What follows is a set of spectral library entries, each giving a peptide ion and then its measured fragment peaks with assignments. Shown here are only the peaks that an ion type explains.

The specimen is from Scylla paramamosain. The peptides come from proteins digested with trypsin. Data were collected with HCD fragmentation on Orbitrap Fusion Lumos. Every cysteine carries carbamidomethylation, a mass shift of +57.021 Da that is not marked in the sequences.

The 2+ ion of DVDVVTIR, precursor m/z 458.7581
158.09 : 6 [y(1)-NH3]
173.13 : 9 [internal-VT-CO]
175.12 : 25 [y(1)]
183.11 : 3 [internal-VT-H2O]
187.11 : 100 [a(2)]
187.14 : 11 [internal-TI-CO]
197.13 : 4 [internal-TI-H2O]
201.12 : 6 [internal-VT]
215.10 : 24 [b(2)]
215.14 : 12 [internal-TI]
271.18 : 7 [y(2)-NH3]
288.20 : 4 [y(2)]
314.17 : 4 [internal-VDV]
330.13 : 11 [b(3)]
372.22 : 5 [y(3)-NH3]
389.25 : 9 [y(3)]
415.22 : 4 [internal-DVVT]
488.32 : 24 [y(4)]
587.39 : 22 [y(5)]
684.40 : 3 [y(6)-H2O]
702.41 : 51 [y(6)]
ID confidence: near certain

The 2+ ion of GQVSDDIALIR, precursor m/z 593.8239
101.07 : 5 [Imm-Q]
157.13 : 7 [internal-IA-CO]
158.09 : 11 [a(2)]
169.06 : 47 [b(2)-NH3]
175.12 : 51 [y(1)]
185.13 : 7 [internal-IA]
186.09 : 99 [b(2)]
187.11 : 8 [internal-VS]
271.18 : 9 [y(2)-NH3]
288.20 : 11 [y(2)]
300.16 : 7 [internal-DIA]
318.09 : 8 [internal-SDD]
384.26 : 5 [y(3)-NH3]
401.29 : 8 [y(3)]
415.18 : 5 [internal-DDIA]
431.18 : 5 [internal-SDDI]
472.32 : 20 [y(4)]
585.41 : 52 [y(5)]
700.43 : 42 [y(6)]
815.46 : 29 [y(7)]
902.49 : 100 [y(8)]
1001.56 : 59 [y(9)]
ID confidence: near certain

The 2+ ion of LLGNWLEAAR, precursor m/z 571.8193
102.06 : 4 [Imm-E]
112.09 : 9 [Imm-R-NH3]
158.09 : 6 [y(1)-NH3]
159.09 : 38 [Imm-W]
175.12 : 26 [y(1)]
199.18 : 89 [a(2)]
227.18 : 21 [b(2)]
229.13 : 5 [y(2)-NH3]
285.16 : 4 [internal-LGN]
300.17 : 6 [y(3)-NH3]
317.19 : 17 [y(3)]
358.15 : 10 [internal-GNW]
429.21 : 6 [y(4)-NH3]
446.24 : 22 [y(4)]
559.32 : 32 [y(5)]
745.40 : 23 [y(6)]
859.44 : 13 [y(7)]
899.44 : 11 [y(8)-NH3]
916.46 : 100 [y(8)]
1029.55 : 17 [y(9)]
ID confidence: near certain